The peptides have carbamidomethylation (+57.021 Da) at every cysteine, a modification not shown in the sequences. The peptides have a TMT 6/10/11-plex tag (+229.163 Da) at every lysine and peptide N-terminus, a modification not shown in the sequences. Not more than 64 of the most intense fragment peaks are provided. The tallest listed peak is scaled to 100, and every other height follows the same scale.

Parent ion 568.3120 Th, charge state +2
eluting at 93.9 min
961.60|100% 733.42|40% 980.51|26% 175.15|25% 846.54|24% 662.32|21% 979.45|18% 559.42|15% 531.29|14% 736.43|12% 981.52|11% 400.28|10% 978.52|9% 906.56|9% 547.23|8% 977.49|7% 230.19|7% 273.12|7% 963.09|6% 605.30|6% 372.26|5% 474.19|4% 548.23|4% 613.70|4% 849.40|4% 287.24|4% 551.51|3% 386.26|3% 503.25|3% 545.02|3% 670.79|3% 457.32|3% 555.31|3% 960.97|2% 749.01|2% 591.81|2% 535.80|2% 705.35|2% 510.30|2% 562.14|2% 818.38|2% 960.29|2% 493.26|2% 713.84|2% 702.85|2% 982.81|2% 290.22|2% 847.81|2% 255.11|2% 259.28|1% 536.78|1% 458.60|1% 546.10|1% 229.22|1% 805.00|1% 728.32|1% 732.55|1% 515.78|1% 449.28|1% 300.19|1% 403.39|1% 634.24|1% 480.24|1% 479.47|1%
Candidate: GLMMAIDR (confidence 99%)
Modified residues: only the fixed ones
Share of listed intensity explained: 64%
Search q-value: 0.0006
Species: Paratrimastix pyriformis
Measured neutral mass: 1134.609 Da
Stretches of unproven order: none
Ion assignments: 175.15 -> y1; 273.12 -> y2-NH3; 287.24 -> b1; 372.26 -> a2; 386.26 -> y3-NH3; 400.28 -> b2; 457.32 -> y4-NH3; 474.19 -> y4; 503.25 -> a3; 531.29 -> b3; 559.42 -> precursor-H2O++; 605.30 -> y5; 662.32 -> b4; 733.42 -> b5; 736.43 -> y6; 846.54 -> b6; 849.40 -> y7; 961.60 -> b7

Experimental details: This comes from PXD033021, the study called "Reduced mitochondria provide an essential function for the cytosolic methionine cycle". This one is from Paratrimastix pyriformis. Conditions of this sample: material: cells; tmt channels: differential centrifugation subcellular fractions (LOPIT). Digestion enzyme: trypsin. Acquisition: CID on Orbitrap Fusion. Fragment masses are of low resolution, good to about 0.5 m/z.